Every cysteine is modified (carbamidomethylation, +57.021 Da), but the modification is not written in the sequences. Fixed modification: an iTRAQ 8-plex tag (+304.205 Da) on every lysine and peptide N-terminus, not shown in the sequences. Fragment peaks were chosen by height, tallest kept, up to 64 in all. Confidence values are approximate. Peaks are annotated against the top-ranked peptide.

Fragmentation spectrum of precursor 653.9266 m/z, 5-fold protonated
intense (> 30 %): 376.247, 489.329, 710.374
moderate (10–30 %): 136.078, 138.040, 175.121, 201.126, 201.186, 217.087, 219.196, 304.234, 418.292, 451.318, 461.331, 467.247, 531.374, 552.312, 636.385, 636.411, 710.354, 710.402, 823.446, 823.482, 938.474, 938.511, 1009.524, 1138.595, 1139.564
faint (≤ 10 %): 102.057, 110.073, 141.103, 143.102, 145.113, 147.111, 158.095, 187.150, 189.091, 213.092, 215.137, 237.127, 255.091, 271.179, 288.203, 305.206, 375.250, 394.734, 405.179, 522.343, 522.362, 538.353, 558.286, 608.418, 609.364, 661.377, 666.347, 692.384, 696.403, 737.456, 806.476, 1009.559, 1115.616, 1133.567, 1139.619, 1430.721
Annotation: y1+ (451.318), y2+ (522.362), y9++ (666.347), b1+ (376.247), b5++ (467.247), b7+ (1133.567), y3-NH3+ (636.385), b7-H2O++ (558.286), b10-H2O+ (1430.721), immonium E (102.057), immonium H (110.073), immonium Y (136.078)
Best match: AYHEQLSVSEITNSAFEPSSMMAK
How sure: high, 90%
Lower-ranked matches: none found
Modified residues: only the fixed ones; Intensity explained: 25%; Backbone bonds with an ion: 6 of 23; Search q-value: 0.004; Protein match: Tubulin alpha chain (Ahy_A09g042246, A0A445BF91); Taxon: Arachis hypogaea; Neutral mass: 3264.597 Da; Residues whose order the peaks leave open: Y2-Q5, L6-S7, V8-A15, F16-M22

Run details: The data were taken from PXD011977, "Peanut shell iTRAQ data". Organism: Arachis hypogaea. Digestion protease: trypsin. Data acquired on TripleTOF 5600.